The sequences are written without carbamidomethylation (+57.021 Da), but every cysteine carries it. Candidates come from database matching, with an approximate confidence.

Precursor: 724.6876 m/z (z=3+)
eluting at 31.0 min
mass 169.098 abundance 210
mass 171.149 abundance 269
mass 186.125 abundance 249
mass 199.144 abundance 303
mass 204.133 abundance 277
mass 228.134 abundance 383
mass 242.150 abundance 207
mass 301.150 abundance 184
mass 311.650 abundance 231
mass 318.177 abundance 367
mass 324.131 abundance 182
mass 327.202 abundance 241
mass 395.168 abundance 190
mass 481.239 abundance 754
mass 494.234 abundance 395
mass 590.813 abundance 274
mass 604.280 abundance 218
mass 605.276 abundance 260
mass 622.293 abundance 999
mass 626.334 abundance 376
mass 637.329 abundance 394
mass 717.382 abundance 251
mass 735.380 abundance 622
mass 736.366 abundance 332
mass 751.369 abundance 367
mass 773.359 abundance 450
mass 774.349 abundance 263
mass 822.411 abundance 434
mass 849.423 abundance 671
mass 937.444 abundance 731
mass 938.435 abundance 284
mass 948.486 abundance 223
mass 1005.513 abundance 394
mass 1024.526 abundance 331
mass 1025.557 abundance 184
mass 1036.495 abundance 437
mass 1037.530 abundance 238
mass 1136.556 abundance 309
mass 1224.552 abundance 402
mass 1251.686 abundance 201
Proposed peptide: EHGAVQINVGMVDANGVYNGK (confident)
PTMs: none | Molecular formula: C92H146N28O31S | Precursor error: -0.9 ppm | Share of listed intensity explained: 72% | Cleavages seen: 16 of 20 | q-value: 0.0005 | Order taken from the database: E1-G3, G16-V17, G20-K21
Ions assigned: 186.125 = y2-H2O | 204.133 = y2 | 228.134 = int. VQ | 242.150 = int. QI | 301.150 = y3-NH3 | 311.650 = b6^2 | 318.177 = y3 | 324.131 = b3 | 327.202 = int. INV | 395.168 = b4 | 481.239 = y4 | 494.234 = b5 | 604.280 = b6-H2O | 605.276 = b6-NH3 | 622.293 = b6 | 637.329 = y6 | 735.380 = b7 | 751.369 = y7 | 822.411 = y8 | 849.423 = b8 | 937.444 = y9 | 948.486 = b9 | 1005.513 = b10 | 1036.495 = y10 | 1136.556 = b11 | 1224.552 = y12

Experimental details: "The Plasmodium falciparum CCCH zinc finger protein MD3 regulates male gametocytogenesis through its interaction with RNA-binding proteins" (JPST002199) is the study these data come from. Recorded for this sample: organism: Plasmodium falciparum. enzyme=trypsin. Fragmentation = HCD.